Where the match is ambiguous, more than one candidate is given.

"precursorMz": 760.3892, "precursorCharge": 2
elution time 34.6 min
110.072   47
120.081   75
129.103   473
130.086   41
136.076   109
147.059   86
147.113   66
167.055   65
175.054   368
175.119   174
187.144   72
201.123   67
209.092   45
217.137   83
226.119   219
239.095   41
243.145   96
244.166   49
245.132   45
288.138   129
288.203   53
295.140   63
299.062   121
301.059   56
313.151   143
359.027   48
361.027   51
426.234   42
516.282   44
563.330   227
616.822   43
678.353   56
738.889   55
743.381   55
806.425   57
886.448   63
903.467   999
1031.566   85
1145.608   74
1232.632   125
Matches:
  [Carbamyl]-MLSNKPQDFQIR (99%)
Formula: C65H106N20O20S | Calculated mass: 1518.7613 Da | Mass error: +1.7 ppm | Share of listed intensity explained: 62% | Backbone bonds with an ion: 9 of 11 | Species: Homo sapiens
Fragment assignments: 120.08 [imm(F)] | 147.06 [a1] | 175.05 [b1] | 175.12 [y1] | 201.12 [int LS] | 226.12 [int PQ] | 243.15 [int NK] | 288.14 [b2] | 288.20 [y2] | 516.28 [y8++] | 563.33 [y4] | 616.82 [y10++] | 678.35 [y5] | 886.45 [y7-NH3] | 903.47 [y7] | 1031.57 [y8] | 1145.61 [y9] | 1232.63 [y10]

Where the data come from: Species: Homo sapiens. Protease used: trypsin. The spectra were recorded with HCD fragmentation.